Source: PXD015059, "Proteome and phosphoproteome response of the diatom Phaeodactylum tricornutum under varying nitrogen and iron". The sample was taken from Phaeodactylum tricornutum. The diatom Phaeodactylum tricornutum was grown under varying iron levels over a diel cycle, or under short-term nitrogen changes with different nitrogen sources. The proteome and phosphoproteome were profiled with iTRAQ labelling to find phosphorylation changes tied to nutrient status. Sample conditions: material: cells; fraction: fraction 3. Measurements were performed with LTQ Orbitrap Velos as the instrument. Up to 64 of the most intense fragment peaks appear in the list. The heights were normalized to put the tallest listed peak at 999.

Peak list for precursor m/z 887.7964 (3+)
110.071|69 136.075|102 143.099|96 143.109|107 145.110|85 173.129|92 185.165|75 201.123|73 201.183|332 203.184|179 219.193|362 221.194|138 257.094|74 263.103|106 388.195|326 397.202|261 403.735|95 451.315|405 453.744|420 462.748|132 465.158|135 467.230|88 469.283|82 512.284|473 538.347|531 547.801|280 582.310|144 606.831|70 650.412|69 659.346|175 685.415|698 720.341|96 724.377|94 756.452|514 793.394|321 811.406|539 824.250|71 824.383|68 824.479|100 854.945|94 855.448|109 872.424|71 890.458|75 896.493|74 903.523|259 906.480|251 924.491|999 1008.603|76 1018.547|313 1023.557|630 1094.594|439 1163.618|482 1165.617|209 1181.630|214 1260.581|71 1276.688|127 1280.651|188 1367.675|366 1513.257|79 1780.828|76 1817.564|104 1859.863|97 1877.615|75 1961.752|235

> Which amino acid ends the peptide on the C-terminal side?
The residue is lysine (K).

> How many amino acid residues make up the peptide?
Its length is 20 residues.

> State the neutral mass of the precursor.
M = (m/z − 1.00728) × 3 = 2660.367 Da.

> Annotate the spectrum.
m/z 173.13: internal-SL-CO
m/z 201.12: internal-SL
m/z 263.10: internal-DF
m/z 451.32: y_1
m/z 465.16: internal-SDFD
m/z 538.35: y_2
m/z 685.42: y_3
m/z 724.38: b_5
m/z 756.45: y_4
m/z 793.39: b_6-H2O
m/z 811.41: b_6
m/z 896.49: a_7
m/z 903.52: y_5
m/z 906.48: b_7-H2O
m/z 924.49: b_7
m/z 1018.55: y_6
m/z 1023.56: b_8
m/z 1094.59: b_9
m/z 1163.62: b_10-H2O
m/z 1165.62: y_7
m/z 1181.63: b_10
m/z 1276.69: b_11-H2O
m/z 1280.65: y_8
m/z 1367.68: y_9

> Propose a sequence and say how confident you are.
[iTRAQ8plex]-SGSSTSLVASLSDFDFAFSK[iTRAQ8plex]
Conf.: near certain, 99%